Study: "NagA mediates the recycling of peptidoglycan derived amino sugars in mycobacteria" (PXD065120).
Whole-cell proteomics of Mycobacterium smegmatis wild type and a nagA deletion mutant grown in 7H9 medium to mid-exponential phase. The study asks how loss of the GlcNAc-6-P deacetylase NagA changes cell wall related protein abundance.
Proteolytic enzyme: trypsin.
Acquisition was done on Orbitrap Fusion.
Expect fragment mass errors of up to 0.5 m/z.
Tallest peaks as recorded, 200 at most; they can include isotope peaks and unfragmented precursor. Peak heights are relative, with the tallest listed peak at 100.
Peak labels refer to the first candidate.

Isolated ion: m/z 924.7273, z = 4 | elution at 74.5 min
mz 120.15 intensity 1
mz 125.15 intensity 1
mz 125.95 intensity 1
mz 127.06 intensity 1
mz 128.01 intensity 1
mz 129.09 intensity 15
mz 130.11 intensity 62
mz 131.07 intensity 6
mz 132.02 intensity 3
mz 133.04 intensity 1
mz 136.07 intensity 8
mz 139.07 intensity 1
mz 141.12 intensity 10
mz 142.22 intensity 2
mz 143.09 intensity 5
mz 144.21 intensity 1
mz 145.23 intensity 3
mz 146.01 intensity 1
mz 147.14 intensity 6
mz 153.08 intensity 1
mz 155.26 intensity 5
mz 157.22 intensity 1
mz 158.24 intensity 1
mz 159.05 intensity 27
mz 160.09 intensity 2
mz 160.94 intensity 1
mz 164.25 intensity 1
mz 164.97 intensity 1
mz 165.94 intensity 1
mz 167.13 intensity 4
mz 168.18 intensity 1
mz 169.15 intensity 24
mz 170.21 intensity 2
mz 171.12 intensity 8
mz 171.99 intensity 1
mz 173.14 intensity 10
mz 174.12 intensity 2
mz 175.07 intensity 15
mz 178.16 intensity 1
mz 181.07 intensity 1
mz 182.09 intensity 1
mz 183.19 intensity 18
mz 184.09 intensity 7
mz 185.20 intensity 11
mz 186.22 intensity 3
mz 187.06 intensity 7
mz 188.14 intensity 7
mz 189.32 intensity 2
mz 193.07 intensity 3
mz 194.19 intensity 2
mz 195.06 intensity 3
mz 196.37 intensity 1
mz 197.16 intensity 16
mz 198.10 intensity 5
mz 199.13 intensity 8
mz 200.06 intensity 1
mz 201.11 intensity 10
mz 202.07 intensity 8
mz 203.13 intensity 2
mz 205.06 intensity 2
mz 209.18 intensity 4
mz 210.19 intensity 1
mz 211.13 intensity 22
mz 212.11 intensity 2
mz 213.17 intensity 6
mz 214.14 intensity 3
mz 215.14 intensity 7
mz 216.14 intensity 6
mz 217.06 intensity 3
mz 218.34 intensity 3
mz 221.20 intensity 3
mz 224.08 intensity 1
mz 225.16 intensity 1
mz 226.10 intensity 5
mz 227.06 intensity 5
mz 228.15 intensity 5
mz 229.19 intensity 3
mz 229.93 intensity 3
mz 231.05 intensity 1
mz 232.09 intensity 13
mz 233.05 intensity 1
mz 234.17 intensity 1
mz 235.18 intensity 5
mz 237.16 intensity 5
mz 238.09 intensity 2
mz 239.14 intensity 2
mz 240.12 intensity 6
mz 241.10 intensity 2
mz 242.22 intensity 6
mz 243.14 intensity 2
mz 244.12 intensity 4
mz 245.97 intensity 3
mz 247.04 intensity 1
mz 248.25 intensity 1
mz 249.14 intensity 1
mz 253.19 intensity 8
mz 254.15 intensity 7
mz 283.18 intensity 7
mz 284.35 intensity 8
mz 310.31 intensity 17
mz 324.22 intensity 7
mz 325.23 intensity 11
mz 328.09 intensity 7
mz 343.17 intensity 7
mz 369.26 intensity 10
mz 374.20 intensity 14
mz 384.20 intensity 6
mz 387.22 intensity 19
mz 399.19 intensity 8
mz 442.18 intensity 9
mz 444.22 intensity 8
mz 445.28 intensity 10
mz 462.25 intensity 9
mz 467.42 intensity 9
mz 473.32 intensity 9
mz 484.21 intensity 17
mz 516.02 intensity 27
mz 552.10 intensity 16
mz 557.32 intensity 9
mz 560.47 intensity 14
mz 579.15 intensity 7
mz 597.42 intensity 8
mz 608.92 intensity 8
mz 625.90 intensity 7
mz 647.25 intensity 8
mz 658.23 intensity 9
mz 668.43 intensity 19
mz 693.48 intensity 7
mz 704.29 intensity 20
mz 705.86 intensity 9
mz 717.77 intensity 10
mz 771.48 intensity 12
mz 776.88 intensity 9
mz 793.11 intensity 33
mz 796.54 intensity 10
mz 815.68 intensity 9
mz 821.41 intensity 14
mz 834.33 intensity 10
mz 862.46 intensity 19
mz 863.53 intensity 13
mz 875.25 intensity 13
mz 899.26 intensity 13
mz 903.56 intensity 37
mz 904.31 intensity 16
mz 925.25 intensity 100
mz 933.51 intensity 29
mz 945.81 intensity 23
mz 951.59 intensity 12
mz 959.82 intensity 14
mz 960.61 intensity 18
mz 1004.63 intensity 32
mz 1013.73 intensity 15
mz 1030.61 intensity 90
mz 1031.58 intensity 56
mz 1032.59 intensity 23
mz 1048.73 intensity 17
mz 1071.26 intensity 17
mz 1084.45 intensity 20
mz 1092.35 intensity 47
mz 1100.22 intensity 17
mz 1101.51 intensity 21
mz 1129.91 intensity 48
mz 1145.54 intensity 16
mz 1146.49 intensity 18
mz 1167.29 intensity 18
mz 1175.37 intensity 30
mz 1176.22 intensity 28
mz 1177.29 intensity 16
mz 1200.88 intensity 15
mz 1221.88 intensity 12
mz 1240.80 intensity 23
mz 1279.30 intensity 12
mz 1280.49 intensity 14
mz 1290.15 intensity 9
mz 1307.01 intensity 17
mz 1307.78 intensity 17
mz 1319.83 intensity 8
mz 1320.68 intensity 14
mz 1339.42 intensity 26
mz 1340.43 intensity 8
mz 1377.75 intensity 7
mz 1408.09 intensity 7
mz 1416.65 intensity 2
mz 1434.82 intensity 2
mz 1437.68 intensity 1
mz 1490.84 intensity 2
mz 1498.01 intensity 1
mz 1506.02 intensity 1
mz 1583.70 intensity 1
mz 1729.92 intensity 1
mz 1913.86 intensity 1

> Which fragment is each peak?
[(129.09, "y1-H2O"), (130.11, "y1-NH3"), (145.23, "a2"), (147.14, "y1"), (159.05, "imm. W"), (173.14, "b2"), (237.16, "y4^2"), (242.22, "y2-H2O"), (244.12, "a3"), (324.22, "y6^2"), (369.26, "b4-H2O"), (374.20, "y3"), (387.22, "b4"), (467.42, "y10^2 or b10-H2O^2"), (473.32, "y4"), (516.02, "y11^2"), (557.32, "b6"), (560.47, "y5"), (597.42, "b12^2"), (647.25, "y6"), (704.29, "y7"), (834.33, "b9-H2O"), (862.46, "y9"), (863.53, "y9+i"), (933.51, "y10"), (1004.63, "b20^2"), (1030.61, "y11"), (1031.58, "y11+i"), (1101.51, "y12"), (1146.49, "b35^3"), (1175.37, "y35^3"), (1307.78, "y26-H2O^2")]

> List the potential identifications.
1. ATVDVAGHTVIEKDANSSLVSNWTVAPAGTGSSVNLK | high, 99%

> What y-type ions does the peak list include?
y1, y3, y4, y5, y6, y7, y9, y10, y11, y12 and y35.

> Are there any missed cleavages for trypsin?
missed=1; after K13.

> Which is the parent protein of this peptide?
KanY protein (MSMEI_6117, I7FUI2), residues 70 to 106.

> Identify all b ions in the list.
b2, b4, b6, b12, b20 and b35.